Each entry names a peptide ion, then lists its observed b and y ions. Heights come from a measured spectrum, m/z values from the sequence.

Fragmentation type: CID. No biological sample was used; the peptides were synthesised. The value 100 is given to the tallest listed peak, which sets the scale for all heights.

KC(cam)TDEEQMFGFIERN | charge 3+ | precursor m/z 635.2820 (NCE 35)
[253.107,0.4] (b4++)
[266.148,0.8] (y4++)
[289.133,12.8] (b2+)
[289.162,12.8] (y2+)
[339.682,5.1] (y5++)
[368.193,2.2] (y6++)
[382.150,1.8] (b6++)
[390.181,3.6] (b3+)
[418.204,28.8] (y3+)
[441.727,18.6] (y7++)
[446.179,10.1] (b7++)
[505.208,5.8] (b4+)
[507.247,7.4] (y8++)
[511.700,33.3] (b8++)
[531.289,66.9] (y4+)
[571.277,17.5] (y9++)
[585.234,81.8] (b9++)
[613.744,40.9] (b10++)
[634.250,0.1] (b5+)
[678.357,23.1] (y5+)
[687.279,30.4] (b11++)
[700.319,2.7] (y11++)
[735.378,50.5] (y6+)
[743.821,52.6] (b12++)
[763.293,8.9] (b6+)
[808.342,37.4] (b13++)
[808.357,37.4] (y13++)
[882.447,14.8] (y7+)
[886.393,100.0] (b14++)
[888.372,5.7] (y14++)
[891.351,10.4] (b7+)
[1013.487,3.7] (y8+)
[1022.392,12.2] (b8+)
[1141.546,4.0] (y9+)
[1169.460,3.9] (b9+)
[1226.482,3.1] (b10+)
[1373.550,0.2] (b11+)

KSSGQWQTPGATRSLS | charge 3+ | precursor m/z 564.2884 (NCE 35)
[216.134,0.6] (b2+)
[219.134,0.4] (y2+)
[282.161,0.2] (y5++)
[303.166,0.3] (b3+)
[306.166,0.4] (y3+)
[317.680,0.5] (y6++)
[337.666,1.2] (b6++)
[346.190,0.9] (y7++)
[360.188,2.0] (b4+)
[394.717,100.0] (y8++)
[401.696,5.6] (b7++)
[445.241,8.8] (y9++)
[452.220,35.8] (b8++)
[462.267,2.2] (y4+)
[488.246,5.4] (b5+)
[500.746,4.3] (b9++)
[509.270,3.0] (y10++)
[529.257,20.1] (b10++)
[563.315,0.1] (y5+)
[602.309,2.7] (y11++)
[615.299,1.6] (b12++)
[634.352,3.0] (y6+)
[666.339,1.3] (y12++)
[674.326,5.6] (b6+)
[691.373,11.4] (y7+)
[693.350,3.4] (b13++)
[694.849,1.3] (y13++)
[736.866,4.3] (b14++)
[738.365,2.5] (y14++)
[781.882,3.8] (y15++)
[788.426,41.0] (y8+)
[793.408,11.5] (b15++)
[802.384,7.4] (b7+)
[889.474,4.7] (y9+)
[903.432,33.0] (b8+)
[1000.485,0.4] (b9+)
[1017.532,0.1] (y10+)
[1057.506,0.1] (b10+)

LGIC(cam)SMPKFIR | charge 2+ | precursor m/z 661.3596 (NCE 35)
[284.197,5.9] (b3+)
[288.203,7.2] (y2+)
[330.713,1.0] (y5++)
[396.233,1.8] (y6++)
[435.271,16.9] (y3+)
[439.749,3.2] (y7++)
[444.228,6.2] (b4+)
[517.762,1.0] (b9++)
[519.765,100.0] (y8++)
[531.260,8.2] (b5+)
[563.366,6.1] (y4+)
[574.304,2.4] (b10++)
[576.307,62.9] (y9++)
[604.818,63.3] (y10++)
[759.353,1.4] (b7+)
[791.460,37.0] (y6+)
[878.492,81.2] (y7+)
[887.448,2.2] (b8+)
[1034.516,6.2] (b9+)
[1038.522,44.8] (y8+)
[1147.600,12.8] (b10+)
[1151.606,1.5] (y9+)
[1208.628,1.6] (y10+)

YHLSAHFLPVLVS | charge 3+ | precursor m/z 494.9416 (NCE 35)
[205.118,1.8] (y2+)
[301.130,0.6] (b2+)
[318.202,0.1] (y3+)
[355.174,0.6] (b6++)
[414.214,0.3] (b3+)
[417.271,0.1] (y4+)
[428.709,0.6] (b7++)
[456.271,0.1] (y8++)
[514.324,0.1] (y5+)
[535.306,0.1] (y10++)
[572.283,0.1] (b5+)
[583.311,5.1] (b10++)
[591.848,0.4] (y11++)
[639.853,63.4] (b11++)
[689.388,100.0] (b12++)
[709.342,0.1] (b6+)
[969.494,0.3] (b8+)
[1165.615,0.1] (b10+)
[1278.699,0.1] (b11+)

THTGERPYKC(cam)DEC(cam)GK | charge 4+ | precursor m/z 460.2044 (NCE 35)
[147.113,2.2] (y1+)
[170.584,0.4] (b3++)
[199.095,0.9] (b4++)
[204.134,7.4] (y2+)
[239.114,73.1] (b2+)
[247.107,0.3] (y4++)
[260.465,1.9] (b7+++)
[263.616,0.3] (b5++)
[299.458,0.6] (y7+++)
[304.621,2.2] (y5++)
[340.162,9.1] (b3+)
[341.667,8.0] (b6++)
[357.517,2.5] (b9+++)
[364.165,24.3] (y3+)
[386.164,7.1] (y9+++)
[390.193,3.4] (b7++)
[397.183,5.3] (b4+)
[410.861,10.4] (b10+++)
[438.197,25.2] (y10+++)
[449.203,100.0] (b11+++)
[471.725,6.6] (b8++)
[492.217,5.5] (b12+++)
[493.208,36.5] (y4+)
[500.219,40.0] (y12+++)
[526.226,8.0] (b5+)
[530.215,21.9] (y8++)
[535.773,22.8] (b9++)
[545.561,10.8] (b13+++)
[564.568,57.5] (b14+++)
[578.742,31.5] (y9++)
[579.587,33.7] (y14+++)
[608.234,27.6] (y5+)
[656.792,5.5] (y10++)
[673.301,2.2] (b11++)
[682.327,1.5] (b6+)
[721.314,6.9] (y11++)
[749.824,5.2] (y12++)
[768.265,16.1] (y6+)
[779.379,0.1] (b7+)
[800.348,1.8] (y13++)
[896.360,1.3] (y7+)
[942.443,0.3] (b8+)
[1059.423,0.4] (y8+)
[1070.538,0.1] (b9+)
[1156.476,0.2] (y9+)
[1230.568,0.1] (b10+)

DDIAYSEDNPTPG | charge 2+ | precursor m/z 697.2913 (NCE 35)
[231.061,0.7] (b2+)
[274.140,1.0] (y3+)
[344.145,8.4] (b3+)
[371.193,7.2] (y4+)
[415.182,16.5] (b4+)
[485.235,6.8] (y5+)
[578.246,56.7] (b5+)
[600.262,8.1] (y6+)
[665.278,33.0] (b6+)
[729.305,19.1] (y7+)
[794.320,6.7] (b7+)
[816.337,100.0] (y8+)
[909.347,9.9] (b8+)
[979.400,21.4] (y9+)
[1023.390,9.8] (b9+)
[1050.438,23.3] (y10+)
[1120.443,1.1] (b10+)
[1163.521,0.4] (y11+)
[1221.491,74.3] (b11+)

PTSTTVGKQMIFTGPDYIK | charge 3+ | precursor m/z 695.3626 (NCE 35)
[199.108,2.2] (b2+)
[212.134,0.2] (y3++)
[260.197,3.4] (y2+)
[269.647,1.7] (y4++)
[286.140,3.0] (b3+)
[318.174,4.1] (y5++)
[387.187,8.3] (b4+)
[397.208,3.1] (y7++)
[423.260,12.8] (y3+)
[450.743,5.1] (b9++)
[470.742,11.8] (y8++)
[488.235,12.5] (b5+)
[516.263,20.2] (b10++)
[527.284,5.5] (y9++)
[538.287,8.2] (y4+)
[572.805,21.5] (b11++)
[587.304,36.2] (b6+)
[635.340,31.5] (y5+)
[644.325,8.0] (b7+)
[646.339,20.0] (b12++)
[656.834,8.6] (y11++)
[692.361,0.2] (y6+)
[720.881,5.6] (y12++)
[725.374,11.8] (b14++)
[749.392,26.5] (y13++)
[772.420,14.6] (b8+)
[793.409,87.8] (y7+)
[798.926,31.6] (y14++)
[831.414,11.6] (b16++)
[849.450,23.9] (y15++)
[899.974,16.6] (y16++)
[900.479,18.2] (b9+)
[912.945,17.0] (b17++)
[940.477,100.0] (y8+)
[969.487,18.8] (b18++)
[1031.519,13.5] (b10+)
[1053.562,17.8] (y9+)
[1144.603,11.6] (b11+)
[1184.602,4.6] (y10+)
[1291.672,2.1] (b12+)
[1312.661,1.4] (y11+)

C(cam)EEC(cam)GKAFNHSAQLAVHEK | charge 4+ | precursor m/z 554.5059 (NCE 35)
[171.432,2.6] (y4+++)
[195.111,0.3] (y5+++)
[207.111,1.7] (y3++)
[232.806,1.3] (y6+++)
[256.645,3.7] (y4++)
[275.492,1.6] (y7+++)
[276.155,17.5] (y2+)
[290.081,24.9] (b2+)
[292.164,7.3] (y5++)
[299.171,2.6] (y8+++)
[328.182,1.2] (y9+++)
[348.706,14.3] (y6++)
[382.639,6.3] (b6++)
[411.831,26.2] (b10+++)
[411.883,26.2] (y11+++)
[413.214,40.0] (y3+)
[418.157,11.1] (b7++)
[419.123,18.4] (b3+)
[440.841,78.1] (b11+++)
[448.253,11.7] (y8++)
[460.905,7.5] (y12+++)
[464.520,31.3] (b12+++)
[484.585,9.9] (y13+++)
[491.691,46.3] (b8++)
[491.769,46.3] (y9++)
[507.207,71.3] (b13+++)
[512.283,64.6] (y4+)
[544.901,12.8] (b14+++)
[548.713,7.9] (b9++)
[560.299,5.1] (y10++)
[579.154,3.8] (b4+)
[583.320,81.3] (y5+)
[599.634,42.3] (y16+++)
[601.603,4.0] (b16+++)
[617.242,38.9] (b10++)
[617.320,38.9] (y11++)
[647.289,15.8] (b17+++)
[685.662,24.9] (y18+++)
[690.304,62.5] (b18+++)
[690.855,62.5] (y12++)
[696.277,100.0] (b12++)
[696.404,100.0] (y6+)
[726.373,22.4] (y13++)
[760.306,74.2] (b13++)
[764.270,7.4] (b6+)
[790.421,3.8] (y14++)
[816.848,24.0] (b14++)
[818.931,4.4] (y15++)
[824.462,39.4] (y7+)
[835.307,2.8] (b7+)
[852.367,14.0] (b15++)
[895.500,39.4] (y8+)
[901.901,16.0] (b16++)
[963.468,0.7] (y17++)
[970.431,0.8] (b17++)
[982.376,8.6] (b8+)
[982.532,8.6] (y9+)
[1096.419,1.2] (b9+)
[1233.478,0.4] (b10+)
[1233.633,0.4] (y11+)

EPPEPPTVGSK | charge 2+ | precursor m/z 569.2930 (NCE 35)
[227.103,40.5] (b2+)
[234.145,0.3] (y2+)
[291.166,5.4] (y3+)
[324.155,1.5] (b3+)
[343.198,0.8] (y7++)
[390.235,2.1] (y4+)
[453.198,1.1] (b4+)
[456.245,94.8] (y9++)
[491.282,0.5] (y5+)
[504.772,0.3] (y10++)
[550.251,0.1] (b5+)
[588.335,2.8] (y6+)
[685.388,100.0] (y7+)
[748.351,0.1] (b7+)
[814.430,1.3] (y8+)
[911.483,8.2] (y9+)
[991.473,0.3] (b10+)